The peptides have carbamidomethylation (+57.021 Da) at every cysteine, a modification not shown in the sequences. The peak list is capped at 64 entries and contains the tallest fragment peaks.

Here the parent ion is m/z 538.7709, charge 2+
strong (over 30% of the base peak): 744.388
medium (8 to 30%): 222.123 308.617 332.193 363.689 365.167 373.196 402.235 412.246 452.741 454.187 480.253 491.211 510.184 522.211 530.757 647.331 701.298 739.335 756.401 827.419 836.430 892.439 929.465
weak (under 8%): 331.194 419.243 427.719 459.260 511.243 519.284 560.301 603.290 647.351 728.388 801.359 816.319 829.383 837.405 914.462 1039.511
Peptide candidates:
1) FGQPSTGAPSK: 0.99
PTMs: none; Calculated monoisotopic mass: 1075.5298 Da; Precursor mass error: -2.4 ppm; Organism: Caulobacter vibrioides; Observed mass: 1075.527 Da; Order not fixed by the main ion series: G2-Q3, P9-K11
What each peak is: 331.194 y3; 363.689 y8-H2O(2+); 402.235 y4; 427.719 y9-H2O(2+); 459.260 y5; 560.301 y6; 647.331 y7; 744.388 y8; 929.465 y10

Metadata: Sample from Caulobacter vibrioides NA1000. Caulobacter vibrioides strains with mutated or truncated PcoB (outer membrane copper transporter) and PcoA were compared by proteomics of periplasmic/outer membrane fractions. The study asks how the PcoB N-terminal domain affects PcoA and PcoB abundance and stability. Conditions of this sample: strain: NA1000; medium: PYE. For digestion, trypsin was used. The experiment used timsTOF Pro as its mass spectrometer.